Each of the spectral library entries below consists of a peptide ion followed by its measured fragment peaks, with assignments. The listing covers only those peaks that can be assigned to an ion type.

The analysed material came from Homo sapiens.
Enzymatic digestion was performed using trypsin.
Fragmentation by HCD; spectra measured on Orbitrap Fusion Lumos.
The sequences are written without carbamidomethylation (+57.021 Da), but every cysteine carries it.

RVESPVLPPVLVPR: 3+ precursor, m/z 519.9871
175.119 ... 13 y1;
272.172 ... 6 y2;
294.182 ... 6 internal PPV;
340.727 ... 28 y6++;
389.253 ... 100 y7++;
454.241 ... 6 b4-H2O;
472.252 ... 15 b4;
484.324 ... 19 y4;
583.393 ... 15 y5;
668.373 ... 75 b6;
680.445 ... 70 y6;
753.459 ... 57 a7;
777.498 ... 67 y7;
781.456 ... 85 b7
Assignment confidence: 99%

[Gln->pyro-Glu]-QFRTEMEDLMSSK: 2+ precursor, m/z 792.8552
147.113 ... 28 y1;
216.134 ... 8 y2-H2O;
234.145 ... 27 y2;
321.177 ... 35 y3;
452.217 ... 12 y4;
565.301 ... 16 y5;
645.299 ... 8 b5;
776.341 ... 11 b6;
783.851 ... 19 p-H2O++;
905.382 ... 13 b7;
940.409 ... 6 y8;
1020.408 ... 100 b8;
1133.492 ... 47 b9;
1236.538 ... 20 a10;
1264.533 ... 35 b10;
1323.573 ... 11 a11;
1333.556 ... 10 b11-H2O;
1351.566 ... 21 b11;
1410.599 ... 8 a12;
1438.592 ... 13 b12
Assignment confidence: 99%